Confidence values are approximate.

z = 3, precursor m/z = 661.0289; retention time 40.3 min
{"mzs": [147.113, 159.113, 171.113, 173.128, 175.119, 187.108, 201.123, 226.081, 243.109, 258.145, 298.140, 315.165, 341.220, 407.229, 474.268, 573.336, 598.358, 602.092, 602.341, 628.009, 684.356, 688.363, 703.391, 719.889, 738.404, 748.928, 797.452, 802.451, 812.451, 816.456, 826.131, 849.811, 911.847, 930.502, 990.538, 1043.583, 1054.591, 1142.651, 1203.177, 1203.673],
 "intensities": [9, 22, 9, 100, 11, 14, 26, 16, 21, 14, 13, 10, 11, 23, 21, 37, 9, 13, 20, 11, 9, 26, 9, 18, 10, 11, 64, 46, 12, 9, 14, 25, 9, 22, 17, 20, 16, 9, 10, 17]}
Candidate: EEKPPEKVINKDVGIER picked at isotope +1
ID confidence: highly likely
Lower-ranked matches: none
Mods: none; Elemental formula: C86H146N24O29; Theoretical neutral mass: 1979.0688 Da; Backbone bonds with an ion: 10 of 16; Precursor neutral mass: 1980.065 Da (M+1 peak); Order not fixed by the main ion series: E1-K3, P5-K7, G14-E16
Fragment ions: 175.119 (y1) | 474.268 (y4) | 573.336 (y5) | 688.363 (y6) | 748.928 (y13^2) | 797.452 (y14^2) | 816.456 (y7) | 930.502 (y8) | 990.538 (precursor^2) | 1043.583 (y9) | 1142.651 (y10)

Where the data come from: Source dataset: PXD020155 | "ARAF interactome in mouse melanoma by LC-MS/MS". Species: Mus musculus. The sample: strain: NRAS-mutated mouse melanoma cells; material: cultured melanoma cells; medium: HAM F-12 with 10% fetal bovine serum; extract: anti-ARAF immunoprecipitation, on-bead tryptic digest. Proteins were subjected to digestion with trypsin. Peptides were fragmented with HCD and the spectra were recorded on Q Exactive HF-X.